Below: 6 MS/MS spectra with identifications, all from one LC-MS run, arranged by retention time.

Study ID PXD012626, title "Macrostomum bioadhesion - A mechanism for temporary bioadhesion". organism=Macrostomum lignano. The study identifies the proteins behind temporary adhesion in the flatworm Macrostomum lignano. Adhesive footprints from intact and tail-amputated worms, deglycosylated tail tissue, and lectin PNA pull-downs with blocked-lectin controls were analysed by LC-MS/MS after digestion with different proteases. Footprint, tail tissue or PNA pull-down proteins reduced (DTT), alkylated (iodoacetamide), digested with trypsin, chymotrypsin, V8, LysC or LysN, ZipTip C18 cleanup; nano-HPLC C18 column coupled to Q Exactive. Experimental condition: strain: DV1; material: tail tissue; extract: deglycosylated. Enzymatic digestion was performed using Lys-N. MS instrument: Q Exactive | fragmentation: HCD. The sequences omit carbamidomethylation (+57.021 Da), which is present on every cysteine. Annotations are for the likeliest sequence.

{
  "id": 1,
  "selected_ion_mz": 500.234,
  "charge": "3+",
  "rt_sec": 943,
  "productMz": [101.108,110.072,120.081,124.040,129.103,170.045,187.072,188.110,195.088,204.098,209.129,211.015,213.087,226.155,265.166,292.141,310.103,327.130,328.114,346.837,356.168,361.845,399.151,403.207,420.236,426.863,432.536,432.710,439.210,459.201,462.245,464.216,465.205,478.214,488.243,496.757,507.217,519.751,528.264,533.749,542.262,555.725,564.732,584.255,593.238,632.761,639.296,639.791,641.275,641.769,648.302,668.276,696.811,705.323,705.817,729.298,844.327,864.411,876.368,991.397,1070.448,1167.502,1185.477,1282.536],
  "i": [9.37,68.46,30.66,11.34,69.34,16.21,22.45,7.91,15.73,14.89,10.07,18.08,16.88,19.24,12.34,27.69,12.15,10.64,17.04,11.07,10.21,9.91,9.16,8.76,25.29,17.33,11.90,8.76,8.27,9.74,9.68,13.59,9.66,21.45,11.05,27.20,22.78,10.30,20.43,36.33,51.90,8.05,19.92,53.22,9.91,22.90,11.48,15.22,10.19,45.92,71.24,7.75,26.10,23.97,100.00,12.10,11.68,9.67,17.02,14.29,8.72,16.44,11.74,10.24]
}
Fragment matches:
- y2, 204.098
- b2, 226.155
- b4, 420.236
- b8(2+), 462.245
- b9(2+), 542.262
- b11(2+), 648.302
- b12(2+), 705.323
- y2-NH3, 187.072
- y4-NH3, 399.151
- y7-NH3, 844.327
- b2-NH3, 209.129
- b3-H2O, 265.166
- b4-NH3, 403.207
- b9-NH3(2+), 533.749
- b11-H2O(2+), 639.296
- b11-NH3(2+), 639.791
- b12-NH3(2+), 696.811
- a1, 101.108
- PGH internal, 292.141
- PDN internal, 327.130
- PGHF internal, 439.210
- Imm-H, 110.072
- Imm-F, 120.081
Best hit: KPGHFARECPDNA
Conf.: 99%
Other candidates: none
Formula: C63H95N21O20S | Monoisotopic mass: 1497.6783 Da | Order not shown by the fragments: K1-P2, G3-H4, F5-E8, P10-D11

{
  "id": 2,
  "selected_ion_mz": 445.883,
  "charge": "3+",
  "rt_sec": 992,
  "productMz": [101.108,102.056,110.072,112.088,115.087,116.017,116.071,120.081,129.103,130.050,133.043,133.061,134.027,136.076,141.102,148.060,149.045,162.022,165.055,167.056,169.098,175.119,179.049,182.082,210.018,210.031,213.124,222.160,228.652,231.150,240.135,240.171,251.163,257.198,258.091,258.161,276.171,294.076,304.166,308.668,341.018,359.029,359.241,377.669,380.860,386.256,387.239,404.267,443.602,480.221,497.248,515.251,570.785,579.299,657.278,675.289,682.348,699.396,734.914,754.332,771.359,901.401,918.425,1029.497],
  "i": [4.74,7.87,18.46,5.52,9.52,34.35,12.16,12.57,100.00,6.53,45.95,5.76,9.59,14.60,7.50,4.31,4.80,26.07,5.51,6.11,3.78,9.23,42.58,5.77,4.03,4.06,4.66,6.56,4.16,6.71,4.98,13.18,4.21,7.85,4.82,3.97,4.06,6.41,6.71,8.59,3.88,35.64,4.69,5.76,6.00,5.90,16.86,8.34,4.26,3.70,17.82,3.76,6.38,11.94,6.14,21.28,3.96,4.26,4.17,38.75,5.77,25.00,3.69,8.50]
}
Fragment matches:
- y1, 179.049
- y2, 294.076
- y6, 675.289
- b2, 257.198
- b2(2+), 129.103
- b3, 404.267
- b4(2+), 251.163
- b10(2+), 579.299
- y6-H2O, 657.278
- b2-NH3, 240.171
- b3-H2O, 386.256
- b3-NH3, 387.239
- b10-NH3(2+), 570.785
- a1, 101.108
- PRGAD internal, 497.248
- Imm-R-NH3, 112.088
- Imm-F, 120.081
- Imm-C(cam), 133.043
Best hit: KKFPCPRGADC
Conf.: 99%
Other candidates: none
Formula: C56H90N18O16S2 | Monoisotopic mass: 1334.6224 Da | Order not shown by the fragments: P6-A9

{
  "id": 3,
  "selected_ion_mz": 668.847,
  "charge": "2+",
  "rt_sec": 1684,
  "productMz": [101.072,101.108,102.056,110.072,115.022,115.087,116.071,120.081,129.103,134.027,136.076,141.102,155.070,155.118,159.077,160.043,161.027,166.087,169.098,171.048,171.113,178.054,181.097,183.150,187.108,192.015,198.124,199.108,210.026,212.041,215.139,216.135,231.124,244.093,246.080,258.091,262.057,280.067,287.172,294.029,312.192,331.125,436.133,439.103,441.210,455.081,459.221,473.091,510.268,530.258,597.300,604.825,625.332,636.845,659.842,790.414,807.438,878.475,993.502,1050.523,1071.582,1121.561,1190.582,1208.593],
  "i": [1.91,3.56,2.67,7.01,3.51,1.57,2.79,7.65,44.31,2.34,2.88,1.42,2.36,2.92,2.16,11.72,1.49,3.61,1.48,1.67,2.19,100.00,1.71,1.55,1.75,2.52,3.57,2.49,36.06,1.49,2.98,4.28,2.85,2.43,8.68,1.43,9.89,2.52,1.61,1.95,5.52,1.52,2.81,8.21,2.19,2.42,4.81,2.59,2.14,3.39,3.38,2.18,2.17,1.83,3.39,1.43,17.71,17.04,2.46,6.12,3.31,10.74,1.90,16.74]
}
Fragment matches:
- y4, 510.268
- y5, 597.300
- y7, 807.438
- y8, 878.475
- y9, 993.502
- y10, 1050.523
- y11, 1121.561
- y12, 1208.593
- b2, 216.135
- b3, 287.172
- b5, 459.221
- b6, 530.258
- y7-NH3, 790.414
- y12-H2O, 1190.582
- b2-H2O, 198.124
- b2-NH3, 199.108
- b5-H2O, 441.210
- a1, 101.108
- precursor-H2O(2+), 659.842
- AGD internal, 244.093
- SAGD internal, 331.125
- Imm-F, 120.081
Best hit: KSAGDAPLSFTRS
Conf.: 99%
Other candidates: none
Formula: C57H93N17O20 | Monoisotopic mass: 1335.6783 Da | Order not shown by the fragments: P7-L8, F10-S13

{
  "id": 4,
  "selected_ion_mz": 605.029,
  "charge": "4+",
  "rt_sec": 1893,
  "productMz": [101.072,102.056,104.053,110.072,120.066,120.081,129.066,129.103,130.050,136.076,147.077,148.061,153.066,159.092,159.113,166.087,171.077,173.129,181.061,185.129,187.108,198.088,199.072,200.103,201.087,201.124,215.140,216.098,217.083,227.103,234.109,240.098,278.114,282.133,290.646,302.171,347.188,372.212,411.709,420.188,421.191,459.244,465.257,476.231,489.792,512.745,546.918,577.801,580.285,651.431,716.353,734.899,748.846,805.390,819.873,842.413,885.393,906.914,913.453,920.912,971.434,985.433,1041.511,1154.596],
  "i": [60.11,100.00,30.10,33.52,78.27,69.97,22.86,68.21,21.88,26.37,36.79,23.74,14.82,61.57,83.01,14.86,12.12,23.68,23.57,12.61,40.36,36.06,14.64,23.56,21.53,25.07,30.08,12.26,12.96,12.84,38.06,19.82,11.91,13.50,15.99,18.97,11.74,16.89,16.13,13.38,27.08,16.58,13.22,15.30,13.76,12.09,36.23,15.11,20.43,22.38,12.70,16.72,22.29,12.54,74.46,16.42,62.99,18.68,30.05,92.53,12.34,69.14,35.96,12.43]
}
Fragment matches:
- y1, 120.066
- b4, 465.257
- b5, 580.285
- b5(2+), 290.646
- b6(2+), 347.188
- b7(2+), 411.709
- b8(2+), 476.231
- b14(2+), 819.873
- b14(3+), 546.918
- b15(2+), 885.393
- b16(2+), 920.912
- b17(2+), 985.433
- y1-H2O, 102.056
- y2-H2O, 215.140
- y3-H2O, 302.171
- b5-NH3(2+), 282.133
- b7-NH3, 805.390
- Imm-Q, 101.072
- Imm-M, 104.053
- Imm-H, 110.072
Best hit: KAQHDLEESEERADMAEQSLT
Conf.: 99%
Other candidates: none
Formula: C97H157N29O41S | Monoisotopic mass: 2416.0812 Da | Order not shown by the fragments: K1-H4, S9-D14, Q18-L20

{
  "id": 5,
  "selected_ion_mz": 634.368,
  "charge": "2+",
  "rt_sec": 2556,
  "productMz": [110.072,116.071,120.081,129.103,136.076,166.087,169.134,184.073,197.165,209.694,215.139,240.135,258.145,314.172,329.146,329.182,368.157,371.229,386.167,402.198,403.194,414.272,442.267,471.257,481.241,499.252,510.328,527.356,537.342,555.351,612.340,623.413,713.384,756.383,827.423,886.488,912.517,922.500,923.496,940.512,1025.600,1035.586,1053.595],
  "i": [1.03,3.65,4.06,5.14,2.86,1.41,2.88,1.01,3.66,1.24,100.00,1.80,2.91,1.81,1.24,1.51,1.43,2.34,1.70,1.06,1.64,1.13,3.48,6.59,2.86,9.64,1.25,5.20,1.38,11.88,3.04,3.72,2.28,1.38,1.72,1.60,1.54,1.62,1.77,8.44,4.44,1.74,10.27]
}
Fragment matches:
- y2, 215.139
- y8, 713.384
- b2, 258.145
- b3, 329.182
- b4, 442.267
- b5, 555.351
- b10, 940.512
- b11, 1053.595
- b2-H2O, 240.135
- b5-H2O, 537.342
- b10-H2O, 922.500
- b11-H2O, 1035.586
- a4, 414.272
- a5, 527.356
- a10, 912.517
- a11, 1025.600
- EAL internal, 314.172
- PSGS internal, 329.146
- PSGSG internal, 386.167
- PSGSGL internal, 499.252
- b10-H2O+i, 923.496
Best hit: KEALLPSGSGLPV
Conf.: 99%
Other candidates: none
Formula: C57H98N14O18 | Monoisotopic mass: 1266.7184 Da | Order not shown by the fragments: K1-E2, P6-G10, P12-V13

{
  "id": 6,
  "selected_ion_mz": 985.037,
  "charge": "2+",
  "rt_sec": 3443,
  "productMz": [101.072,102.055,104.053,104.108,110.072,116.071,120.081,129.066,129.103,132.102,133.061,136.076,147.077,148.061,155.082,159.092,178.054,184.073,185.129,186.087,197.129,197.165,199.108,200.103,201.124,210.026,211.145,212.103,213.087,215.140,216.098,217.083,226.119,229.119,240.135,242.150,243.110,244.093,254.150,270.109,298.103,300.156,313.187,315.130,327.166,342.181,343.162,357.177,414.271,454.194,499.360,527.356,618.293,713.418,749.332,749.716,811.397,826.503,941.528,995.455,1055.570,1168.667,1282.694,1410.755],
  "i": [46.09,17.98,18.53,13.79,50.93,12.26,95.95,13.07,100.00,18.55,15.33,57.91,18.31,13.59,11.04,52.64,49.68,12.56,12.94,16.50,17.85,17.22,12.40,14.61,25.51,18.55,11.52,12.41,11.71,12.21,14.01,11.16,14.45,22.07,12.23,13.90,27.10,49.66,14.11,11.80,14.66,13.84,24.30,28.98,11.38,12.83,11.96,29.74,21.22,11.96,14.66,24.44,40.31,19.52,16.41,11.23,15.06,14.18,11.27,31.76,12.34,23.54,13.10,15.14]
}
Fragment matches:
- y1, 132.102
- b4, 414.271
- b5, 527.356
- b7, 713.418
- b8, 826.503
- b9, 941.528
- b10, 1055.570
- b11, 1168.667
- b13, 1282.694
- b14, 1410.755
- y2-H2O, 185.129
- y3-H2O, 313.187
- a5, 499.360
- Imm-Q, 101.072
- Imm-E, 102.055
Best hit: KTALLGELDNLGGQLDQAI
Conf.: 90%
Other candidates: none
Formula: C85H145N23O30 | Monoisotopic mass: 1968.0528 Da | Order not shown by the fragments: K1-L4, G6-E7, L15-A18